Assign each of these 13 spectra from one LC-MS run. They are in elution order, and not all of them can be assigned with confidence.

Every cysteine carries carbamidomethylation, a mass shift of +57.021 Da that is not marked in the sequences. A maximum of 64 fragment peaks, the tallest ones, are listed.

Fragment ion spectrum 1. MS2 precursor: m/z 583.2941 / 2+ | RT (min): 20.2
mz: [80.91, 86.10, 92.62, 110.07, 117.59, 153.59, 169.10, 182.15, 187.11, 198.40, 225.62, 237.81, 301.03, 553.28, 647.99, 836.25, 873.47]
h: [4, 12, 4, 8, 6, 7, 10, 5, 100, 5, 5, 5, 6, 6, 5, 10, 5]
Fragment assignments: 187.11 y2 +PA | 169.10 y2-H2O | 86.10 immonium L/I | 110.07 immonium H
Possible peptides:
1. EPAHGTTAITPA, toss-up

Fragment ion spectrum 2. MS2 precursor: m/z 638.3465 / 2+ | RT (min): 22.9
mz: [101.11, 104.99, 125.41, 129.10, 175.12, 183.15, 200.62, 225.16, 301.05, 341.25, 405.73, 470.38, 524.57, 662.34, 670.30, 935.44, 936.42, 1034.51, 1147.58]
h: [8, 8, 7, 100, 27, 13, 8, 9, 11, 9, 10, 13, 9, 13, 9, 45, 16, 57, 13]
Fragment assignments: 175.12 y1 +R | 662.34 y6 | 935.44 y9 +GSE | 1034.51 y10 +V | 1147.58 y11 +L | 341.25 b3 +KLV | 225.16 b2-NH3 | 101.11 a1
Possible peptides:
1. KLVGSESTALDR, very likely
Formula: C53H94N16O20
Matched intensity: 47%
Protein's organism: Nitrospira moscoviensis

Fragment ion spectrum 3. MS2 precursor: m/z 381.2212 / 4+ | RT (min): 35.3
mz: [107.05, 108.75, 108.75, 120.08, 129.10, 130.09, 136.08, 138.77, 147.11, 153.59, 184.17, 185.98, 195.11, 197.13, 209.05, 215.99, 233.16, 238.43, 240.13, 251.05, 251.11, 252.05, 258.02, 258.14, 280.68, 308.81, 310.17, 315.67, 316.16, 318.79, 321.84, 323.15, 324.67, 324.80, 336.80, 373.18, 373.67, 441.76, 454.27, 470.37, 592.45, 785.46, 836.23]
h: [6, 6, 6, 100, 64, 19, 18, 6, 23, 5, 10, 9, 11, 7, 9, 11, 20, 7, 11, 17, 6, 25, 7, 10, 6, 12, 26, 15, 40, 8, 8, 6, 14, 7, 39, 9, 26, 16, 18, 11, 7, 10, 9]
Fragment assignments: 147.11 y1 +K | 310.17 y2 +Y | 258.14 b2 +KE | 454.27 b4 +PV | 129.10 y1-H2O | 130.09 y1-NH3 | 240.13 b2-H2O | 120.08 immonium F | 136.08 immonium Y
Possible peptides:
1. KEPVKEQIFLYK, very likely
Formula: C73H116N16O19
Matched intensity: 41%
Protein's organism: Nitrospira moscoviensis

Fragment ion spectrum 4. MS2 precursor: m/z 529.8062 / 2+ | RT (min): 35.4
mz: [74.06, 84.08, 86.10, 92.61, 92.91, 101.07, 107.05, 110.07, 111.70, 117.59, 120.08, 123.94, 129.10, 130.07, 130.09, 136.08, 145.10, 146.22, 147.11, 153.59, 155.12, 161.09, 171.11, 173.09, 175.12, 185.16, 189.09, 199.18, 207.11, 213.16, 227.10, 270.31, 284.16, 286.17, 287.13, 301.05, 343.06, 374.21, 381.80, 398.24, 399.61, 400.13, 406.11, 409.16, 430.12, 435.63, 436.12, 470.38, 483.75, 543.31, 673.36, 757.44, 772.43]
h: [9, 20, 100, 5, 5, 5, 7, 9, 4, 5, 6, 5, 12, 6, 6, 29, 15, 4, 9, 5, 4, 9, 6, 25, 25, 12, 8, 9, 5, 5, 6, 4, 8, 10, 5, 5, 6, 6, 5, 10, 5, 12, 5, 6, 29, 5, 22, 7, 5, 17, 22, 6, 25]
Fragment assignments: 147.11 y1 +K | 543.31 y5 | 757.44 y7 +IT | 189.09 b2 +TS | 129.10 y1-H2O | 130.09 y1-NH3 | 284.16 b3-H2O | 74.06 a1 | 161.09 a2 | 84.08 immonium K-NH3 | 86.10 immonium L/I
Possible peptides:
1. TSLITPEVAK, very likely
Formula: C47H83N11O16
Matched intensity: 34%
Protein's organism: Nitrospira moscoviensis

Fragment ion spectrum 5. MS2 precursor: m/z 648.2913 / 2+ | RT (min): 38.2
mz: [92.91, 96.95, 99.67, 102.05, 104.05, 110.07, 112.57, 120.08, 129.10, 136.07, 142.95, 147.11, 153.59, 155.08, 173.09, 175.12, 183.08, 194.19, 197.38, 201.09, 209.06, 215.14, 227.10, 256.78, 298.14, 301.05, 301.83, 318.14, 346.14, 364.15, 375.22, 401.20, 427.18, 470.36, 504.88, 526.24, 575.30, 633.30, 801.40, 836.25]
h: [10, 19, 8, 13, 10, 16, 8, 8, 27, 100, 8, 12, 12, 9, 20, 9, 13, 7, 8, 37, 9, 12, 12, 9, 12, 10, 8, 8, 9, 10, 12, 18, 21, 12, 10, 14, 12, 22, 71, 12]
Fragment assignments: 147.11 y1 +K | 375.22 y3 +VE | 575.30 y5 +AE | 801.40 y7 +PE | 401.20 y7^2 | 201.09 b2 +EA | 364.15 b3 +Y | 129.10 y1-H2O | 183.08 b2-H2O | 346.14 b3-H2O | 102.05 a1 | 173.09 a2 | 227.10 internal PE | 298.14 internal PEA | 427.18 internal PEAE | 526.24 internal PEAEV | 104.05 immonium M | 136.07 immonium Y
Possible peptides:
1. EAYMPEAEVEK, near certain
Formula: C56H86N12O21S
Matched intensity: 64%
Protein's organism: Nitrospira moscoviensis

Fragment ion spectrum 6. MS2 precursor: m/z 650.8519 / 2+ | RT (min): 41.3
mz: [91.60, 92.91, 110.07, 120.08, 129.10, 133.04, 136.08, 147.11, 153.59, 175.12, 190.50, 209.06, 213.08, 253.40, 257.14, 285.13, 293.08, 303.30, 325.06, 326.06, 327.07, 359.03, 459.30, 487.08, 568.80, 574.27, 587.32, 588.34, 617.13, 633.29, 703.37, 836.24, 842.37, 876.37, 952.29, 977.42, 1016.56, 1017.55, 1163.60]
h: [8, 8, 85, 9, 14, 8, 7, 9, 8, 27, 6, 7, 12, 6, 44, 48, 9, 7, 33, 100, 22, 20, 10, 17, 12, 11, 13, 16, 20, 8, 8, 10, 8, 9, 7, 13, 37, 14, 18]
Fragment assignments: 175.12 y1 +R | 459.30 y4 +VGK | 588.34 y5 +E | 703.37 y6 +D | 1016.56 y9 +SLI | 285.13 b2 +HF | 257.14 a2 | 110.07 immonium H | 120.08 immonium F
Possible peptides:
1. HFSLIDEVGKR, near certain
Formula: C58H93N17O17
Matched intensity: 39%
Protein's organism: Nitrospira moscoviensis

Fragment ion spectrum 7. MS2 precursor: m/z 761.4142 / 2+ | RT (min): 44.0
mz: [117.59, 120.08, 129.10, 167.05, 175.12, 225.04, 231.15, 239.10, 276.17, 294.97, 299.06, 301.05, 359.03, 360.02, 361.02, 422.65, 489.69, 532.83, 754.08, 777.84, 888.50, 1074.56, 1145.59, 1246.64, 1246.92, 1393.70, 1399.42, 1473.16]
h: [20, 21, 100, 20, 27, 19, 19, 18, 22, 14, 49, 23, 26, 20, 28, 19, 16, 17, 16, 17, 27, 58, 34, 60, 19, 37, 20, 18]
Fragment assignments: 175.12 y1 +R | 888.50 y8 | 1393.70 y13 | 276.17 b2 +KF | 120.08 immonium F
Possible peptides:
1. KFTAGEVTATEIVR, very likely
Formula: C67H112N18O22
Matched intensity: 17%
Protein's organism: Nitrospira moscoviensis

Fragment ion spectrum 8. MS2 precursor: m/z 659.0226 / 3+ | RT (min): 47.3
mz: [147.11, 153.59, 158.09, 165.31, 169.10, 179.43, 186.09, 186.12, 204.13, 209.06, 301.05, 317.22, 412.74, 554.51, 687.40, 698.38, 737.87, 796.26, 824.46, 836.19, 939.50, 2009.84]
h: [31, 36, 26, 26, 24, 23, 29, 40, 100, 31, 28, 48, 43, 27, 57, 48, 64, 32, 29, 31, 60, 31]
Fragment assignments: 147.11 y1 +K | 204.13 y2 +G | 317.22 y3 +L | 687.40 y7 | 824.46 y8 +H | 412.74 y8^2 | 939.50 y9 +D | 186.12 b2 +KG | 698.38 b7 | 737.87 b15^2 | 169.10 b2-NH3 | 186.09 internal GQ
Possible peptides:
1. KGQVLGDGPAIDHGELALGK, very likely
Formula: C86H143N25O28
Matched intensity: 66%
Protein's organism: Nitrospira moscoviensis

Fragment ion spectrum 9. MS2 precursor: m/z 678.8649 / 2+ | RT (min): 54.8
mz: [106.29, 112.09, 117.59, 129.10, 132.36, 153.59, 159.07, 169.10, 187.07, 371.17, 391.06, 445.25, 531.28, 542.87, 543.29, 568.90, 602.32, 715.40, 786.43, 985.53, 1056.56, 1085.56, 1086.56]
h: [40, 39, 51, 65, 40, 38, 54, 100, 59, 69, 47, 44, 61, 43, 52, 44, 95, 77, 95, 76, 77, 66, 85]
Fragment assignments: 531.28 y5 | 602.32 y6 +A | 715.40 y7 +I | 786.43 y8 +A | 1085.56 y11 +PAM | 543.29 y11^2 | 159.07 b2 +AS | 371.17 internal PAMA | 112.09 immonium R-NH3 | 1086.56 y11+i
Possible peptides:
1. ASLPAMAIATAPSR, very likely
Formula: C58H101N17O18S
Matched intensity: 49%
Protein's organism: Nitrospira moscoviensis

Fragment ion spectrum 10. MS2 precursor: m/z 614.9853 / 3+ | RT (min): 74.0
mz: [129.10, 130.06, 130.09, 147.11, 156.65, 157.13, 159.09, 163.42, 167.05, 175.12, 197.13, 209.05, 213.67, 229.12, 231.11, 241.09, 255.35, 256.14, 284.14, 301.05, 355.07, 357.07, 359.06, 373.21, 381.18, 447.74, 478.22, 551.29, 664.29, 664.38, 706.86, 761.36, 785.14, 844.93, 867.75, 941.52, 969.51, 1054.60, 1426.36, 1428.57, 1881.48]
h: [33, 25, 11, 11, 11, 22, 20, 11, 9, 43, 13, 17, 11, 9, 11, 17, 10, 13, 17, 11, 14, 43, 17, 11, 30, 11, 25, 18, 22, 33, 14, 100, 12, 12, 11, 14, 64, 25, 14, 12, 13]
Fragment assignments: 175.12 y1 +R | 478.22 y4 +STD | 664.29 y5 +W | 761.36 y6 +P | 381.18 y6^2 | 551.29 b5 | 664.38 b6 +L | 969.51 b9 +FTG | 447.74 b8-H2O^2 | 256.14 internal PW-CO | 284.14 internal PW | 159.09 immonium W
Possible peptides:
1. RPAPELFTGIPWSTDR, very likely
Formula: C84H127N23O24
Matched intensity: 47%
Protein's organism: Nitrospira moscoviensis

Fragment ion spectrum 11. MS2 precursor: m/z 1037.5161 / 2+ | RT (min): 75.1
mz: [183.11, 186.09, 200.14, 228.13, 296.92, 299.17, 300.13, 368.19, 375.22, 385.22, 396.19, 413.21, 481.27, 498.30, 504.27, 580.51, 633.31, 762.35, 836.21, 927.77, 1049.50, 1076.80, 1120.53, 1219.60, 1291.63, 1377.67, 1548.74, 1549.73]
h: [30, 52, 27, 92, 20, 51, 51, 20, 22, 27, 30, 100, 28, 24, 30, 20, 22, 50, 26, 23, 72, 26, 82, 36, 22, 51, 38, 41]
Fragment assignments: 375.22 y3 +VEK | 504.27 y4 +E | 633.31 y5 +E | 762.35 y6 +E | 1049.50 y9 +SSI | 1120.53 y10 +A | 1219.60 y11 +V | 1377.67 y13 +SA | 1548.74 y15 +GN | 228.13 b2 +IN | 299.17 b3 +A | 413.21 b4 +N | 396.19 b4-NH3 | 200.14 a2 | 385.22 a4 | 186.09 internal NA | 300.13 internal NAN | 1549.73 y15+i
Possible peptides:
1. INANIGNSAVASSIEEEVEK, near certain
Formula: C86H144N24O35
Matched intensity: 78%
Protein's organism: Nitrospira moscoviensis

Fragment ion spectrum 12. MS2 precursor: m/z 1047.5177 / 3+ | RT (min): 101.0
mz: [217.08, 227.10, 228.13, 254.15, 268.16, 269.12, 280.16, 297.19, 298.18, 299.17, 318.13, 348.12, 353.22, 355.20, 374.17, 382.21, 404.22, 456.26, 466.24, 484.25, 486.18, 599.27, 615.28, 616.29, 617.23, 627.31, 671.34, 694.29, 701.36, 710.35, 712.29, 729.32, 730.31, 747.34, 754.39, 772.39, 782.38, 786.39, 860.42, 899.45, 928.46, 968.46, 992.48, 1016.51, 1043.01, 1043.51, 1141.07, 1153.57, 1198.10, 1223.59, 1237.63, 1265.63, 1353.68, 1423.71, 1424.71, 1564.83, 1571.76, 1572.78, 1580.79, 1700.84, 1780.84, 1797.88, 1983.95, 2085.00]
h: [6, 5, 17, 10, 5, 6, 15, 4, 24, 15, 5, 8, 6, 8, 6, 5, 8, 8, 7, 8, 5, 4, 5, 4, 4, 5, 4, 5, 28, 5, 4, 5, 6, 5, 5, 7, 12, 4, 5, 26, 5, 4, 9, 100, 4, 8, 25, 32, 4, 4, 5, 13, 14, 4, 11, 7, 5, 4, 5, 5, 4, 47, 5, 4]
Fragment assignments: 404.22 y3 +QTR | 701.36 y6 +PAE | 772.39 y7 +A | 1016.51 y9 +PF | 1153.57 y10 +H | 1353.68 y12 +SL | 1424.71 y13 +A | 786.39 y14^2 +F | 1700.84 y15 +E | 1797.88 y16 +P | 899.45 y16^2 | 1983.95 y17 +W | 992.48 y17^2 | 2085.00 y18 +T | 1043.01 y18^2 | 1141.07 y20^2 +PV | 228.13 b2 +LN | 299.17 b3 +A | 616.29 b6 +TSE | 747.34 b7 +M | 860.42 b8 +L | 754.39 y7-H2O | 1780.84 y16-NH3 | 382.21 b4-H2O | 599.27 b6-NH3 | 729.32 b7-H2O | 730.31 b7-NH3 | 1423.71 b13-NH3 | 217.08 internal SE | 227.10 internal PE | 280.16 internal PVT-H2O | 298.18 internal PVT | 318.13 internal TSE | 348.12 internal SEM | 374.17 internal EML | 484.25 internal PVTW | 710.35 internal PVTWPE | 1043.51 y18^2+i
Possible peptides:
1. LNATSEMLPVTWPEFASLHPFAPAEQTR, near certain
Formula: C143H214N36O42S
Matched intensity: 77%
Protein's organism: Nitrospira moscoviensis

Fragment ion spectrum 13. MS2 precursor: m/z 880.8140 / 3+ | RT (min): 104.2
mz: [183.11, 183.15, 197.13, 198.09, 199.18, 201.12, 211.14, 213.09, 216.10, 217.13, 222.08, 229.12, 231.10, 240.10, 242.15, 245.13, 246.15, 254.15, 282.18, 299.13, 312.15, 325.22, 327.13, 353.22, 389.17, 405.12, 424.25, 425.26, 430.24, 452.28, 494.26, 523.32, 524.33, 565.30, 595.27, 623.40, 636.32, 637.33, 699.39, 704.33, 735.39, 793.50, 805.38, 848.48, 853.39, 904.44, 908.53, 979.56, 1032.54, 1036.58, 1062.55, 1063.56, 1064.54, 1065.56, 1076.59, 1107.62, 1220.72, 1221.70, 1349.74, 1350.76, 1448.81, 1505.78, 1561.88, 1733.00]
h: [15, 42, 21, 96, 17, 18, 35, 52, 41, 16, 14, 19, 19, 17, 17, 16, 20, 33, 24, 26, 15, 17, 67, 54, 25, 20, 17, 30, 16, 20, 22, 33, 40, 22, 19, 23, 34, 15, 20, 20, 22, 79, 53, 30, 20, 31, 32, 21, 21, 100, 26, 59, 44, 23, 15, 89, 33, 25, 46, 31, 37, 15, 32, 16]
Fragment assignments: 425.26 y3 +HLR | 524.33 y4 +V | 623.40 y5 +V | 793.50 y7 +GL | 908.53 y8 +D | 979.56 y9 +A | 1036.58 y10 +G | 1107.62 y11 +A | 1220.72 y12 +L | 1349.74 y13 +E | 1448.81 y14 +V | 1561.88 y15 +L | 216.10 b3 +GGT | 254.15 y4-NH3^2 | 198.09 b3-H2O | 327.13 b4-H2O | 242.15 internal AAV | 282.18 internal PLA | 353.22 internal PLAA | 424.25 internal PLAAA | 494.26 internal PDPLA | 523.32 internal PLAAAV | 565.30 internal PDPLAA
Possible peptides:
1. GGTEPDPLAAAVLVELAGADGLVVHLR, near certain
Formula: C117H194N32O37
Matched intensity: 50%
Protein's organism: Nitrospira moscoviensis

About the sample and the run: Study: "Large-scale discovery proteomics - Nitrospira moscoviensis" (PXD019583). Species: Nitrospira moscoviensis. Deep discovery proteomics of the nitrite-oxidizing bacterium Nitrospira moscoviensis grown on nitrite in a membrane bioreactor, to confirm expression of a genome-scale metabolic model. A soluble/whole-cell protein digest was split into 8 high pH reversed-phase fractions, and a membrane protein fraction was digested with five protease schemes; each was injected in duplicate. Conditions of this sample: run type: fraction series; strain: M-1; genome: NZ_CP011801.1; material: cells; medium: NOB mineral salts medium with nitrite; setting: membrane bioreactor, steady state; extract: soluble protein fraction, high pH reversed-phase fractionated; fraction: high pH fraction 8. Digestion of the proteins employed trypsin. Instrument for these spectra: Q Exactive.